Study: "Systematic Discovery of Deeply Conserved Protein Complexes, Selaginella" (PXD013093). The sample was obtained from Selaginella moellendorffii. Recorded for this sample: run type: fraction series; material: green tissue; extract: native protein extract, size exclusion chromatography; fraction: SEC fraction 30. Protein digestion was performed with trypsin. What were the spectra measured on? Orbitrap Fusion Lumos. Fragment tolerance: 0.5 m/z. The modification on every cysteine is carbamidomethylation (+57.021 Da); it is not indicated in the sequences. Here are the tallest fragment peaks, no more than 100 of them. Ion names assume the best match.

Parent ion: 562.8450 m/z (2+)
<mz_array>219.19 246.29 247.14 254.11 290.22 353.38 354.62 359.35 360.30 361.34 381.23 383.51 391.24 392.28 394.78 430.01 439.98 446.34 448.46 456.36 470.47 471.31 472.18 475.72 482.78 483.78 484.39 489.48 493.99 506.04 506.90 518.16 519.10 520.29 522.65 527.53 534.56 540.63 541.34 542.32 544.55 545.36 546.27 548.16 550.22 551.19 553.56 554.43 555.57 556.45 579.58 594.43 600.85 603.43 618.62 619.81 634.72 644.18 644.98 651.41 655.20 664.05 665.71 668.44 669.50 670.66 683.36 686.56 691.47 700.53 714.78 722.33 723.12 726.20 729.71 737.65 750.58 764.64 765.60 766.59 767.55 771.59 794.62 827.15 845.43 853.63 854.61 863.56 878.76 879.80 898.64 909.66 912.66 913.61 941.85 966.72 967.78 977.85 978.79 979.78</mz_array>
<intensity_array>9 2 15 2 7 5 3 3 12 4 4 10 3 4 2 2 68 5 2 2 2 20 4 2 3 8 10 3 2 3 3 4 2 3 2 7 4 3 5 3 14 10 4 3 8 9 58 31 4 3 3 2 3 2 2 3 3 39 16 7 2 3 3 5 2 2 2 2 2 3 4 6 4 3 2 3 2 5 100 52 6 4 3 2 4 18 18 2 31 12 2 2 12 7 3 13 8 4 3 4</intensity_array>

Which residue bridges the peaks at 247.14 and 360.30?
The gap equals 113.16 and corresponds to leucine or isoleucine (L/I), which has a residue mass of 113.08.

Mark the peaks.
765.60 y7 | 439.98 y8(2+) | 553.56 parent-H2O(2+) | 766.59 y7 isotope | 878.76 y8 | 247.14 b2 | 360.30 b3 | 879.80 y8 isotope | 383.51 y7(2+) | 219.19 a2 | 668.44 y6 | 764.64 b7 | 669.50 y6 isotope

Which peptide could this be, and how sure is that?
FVLPGHLTLK (very high)

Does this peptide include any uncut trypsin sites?
None present.

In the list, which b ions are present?
b2, b3 and b7.